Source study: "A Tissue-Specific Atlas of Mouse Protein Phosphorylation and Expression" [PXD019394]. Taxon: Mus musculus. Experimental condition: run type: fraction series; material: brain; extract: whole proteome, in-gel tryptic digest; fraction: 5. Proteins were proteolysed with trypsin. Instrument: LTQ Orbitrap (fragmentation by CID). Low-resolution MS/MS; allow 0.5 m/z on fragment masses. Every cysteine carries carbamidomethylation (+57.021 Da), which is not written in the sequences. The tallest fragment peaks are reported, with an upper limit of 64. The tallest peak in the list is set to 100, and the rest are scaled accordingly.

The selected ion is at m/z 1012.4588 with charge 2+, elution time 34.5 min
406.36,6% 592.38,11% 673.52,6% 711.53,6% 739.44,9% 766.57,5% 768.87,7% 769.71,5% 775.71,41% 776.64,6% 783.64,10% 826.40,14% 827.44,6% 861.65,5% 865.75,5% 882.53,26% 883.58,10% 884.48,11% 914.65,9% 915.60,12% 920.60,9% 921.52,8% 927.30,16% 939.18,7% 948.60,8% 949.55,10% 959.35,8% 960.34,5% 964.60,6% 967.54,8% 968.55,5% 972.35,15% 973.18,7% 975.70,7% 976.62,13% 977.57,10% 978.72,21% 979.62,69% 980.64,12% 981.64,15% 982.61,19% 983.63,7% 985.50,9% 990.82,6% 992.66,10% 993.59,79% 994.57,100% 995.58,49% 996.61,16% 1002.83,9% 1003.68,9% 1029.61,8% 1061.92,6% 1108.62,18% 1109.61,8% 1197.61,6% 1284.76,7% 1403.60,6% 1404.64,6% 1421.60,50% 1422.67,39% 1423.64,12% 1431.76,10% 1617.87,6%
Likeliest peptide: GISTDKPSENPASFGESGDK isolated at M+1 (confidence 0.90)
Molecular formula: C84H131N23O35
Monoisotopic mass: 2021.9178 Da
Intensity explained: 46%
Species: Mus musculus
Labelled peaks:
406.36,6% [y4] 592.38,11% [y6] 673.52,6% [?] 711.53,6% [y14(2+)] 739.44,9% [y7] 766.57,5% [y15-H2O(2+)] 768.87,7% [?] 769.71,5% [?] 775.71,41% [y15(2+)] 776.64,6% [?] 783.64,10% [?] 826.40,14% [y8] 827.44,6% [y8+i] 861.65,5% [?] 865.75,5% [?] 882.53,26% [?] 883.58,10% [?] 884.48,11% [?] 914.65,9% [?] 915.60,12% [b9] 920.60,9% [?] 921.52,8% [?] 927.30,16% [y18(2+)] 939.18,7% [b19(2+)] 948.60,8% [?] 949.55,10% [?] 959.35,8% [?] 960.34,5% [?] 964.60,6% [?] 967.54,8% [?] 968.55,5% [?] 972.35,15% [?] 973.18,7% [?] 975.70,7% [?] 976.62,13% [y10-H2O] 977.57,10% [?] 978.72,21% [?] 979.62,69% [?] 980.64,12% [?] 981.64,15% [?] 982.61,19% [?] 983.63,7% [?] 985.50,9% [?] 990.82,6% [?] 992.66,10% [?] 993.59,79% [?] 994.57,100% [y10] 995.58,49% [y10+i] 996.61,16% [?] 1002.83,9% [?] 1003.68,9% [?] 1029.61,8% [b10] 1061.92,6% [?] 1108.62,18% [y11] 1109.61,8% [?] 1197.61,6% [b12] 1284.76,7% [b13] 1403.60,6% [?] 1404.64,6% [y14-NH3] 1421.60,50% [y14] 1422.67,39% [y14+i] 1423.64,12% [?] 1431.76,10% [b14] 1617.87,6% [b16]